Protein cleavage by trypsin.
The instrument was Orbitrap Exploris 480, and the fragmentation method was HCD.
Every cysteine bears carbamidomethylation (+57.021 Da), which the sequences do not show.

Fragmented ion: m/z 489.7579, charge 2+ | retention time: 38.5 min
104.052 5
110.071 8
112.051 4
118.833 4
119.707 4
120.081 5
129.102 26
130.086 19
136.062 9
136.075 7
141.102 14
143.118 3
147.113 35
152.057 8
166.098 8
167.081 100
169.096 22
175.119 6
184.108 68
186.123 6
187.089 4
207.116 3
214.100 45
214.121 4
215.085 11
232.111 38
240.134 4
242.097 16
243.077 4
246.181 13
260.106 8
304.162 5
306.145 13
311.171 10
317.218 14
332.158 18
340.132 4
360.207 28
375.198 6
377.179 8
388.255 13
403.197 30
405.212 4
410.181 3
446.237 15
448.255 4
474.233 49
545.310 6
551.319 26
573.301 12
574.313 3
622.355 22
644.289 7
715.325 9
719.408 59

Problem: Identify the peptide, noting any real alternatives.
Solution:
* QMPAYAAVK 0.99

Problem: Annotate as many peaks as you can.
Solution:
147.11 → y1
246.18 → y2
317.22 → y3
388.26 → y4
551.32 → y5
622.36 → y6
719.41 → y7
360.21 → y7++
260.11 → b2
129.10 → y1-H2O
130.09 → y1-NH3
242.10 → b2-H2O
243.08 → b2-NH3
340.13 → b3-NH3
410.18 → b4-H2O
644.29 → b6-H2O
715.33 → b7-H2O
232.11 → a2
306.15 → int. AYA
332.16 → int. PAY
377.18 → int. AYAA
403.20 → int. PAYA
405.21 → int. YAAV
474.23 → int. PAYAA
573.30 → int. PAYAAV
104.05 → imm(M)
136.08 → imm(Y)

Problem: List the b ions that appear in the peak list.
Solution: b2.

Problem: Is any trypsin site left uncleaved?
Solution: No, none.

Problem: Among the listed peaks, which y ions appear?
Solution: y1, y2, y3, y4, y5, y6 and y7.

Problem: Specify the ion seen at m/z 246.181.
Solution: It is y2 at m/z 246.181: the last 2 residues (VK), charge 1+.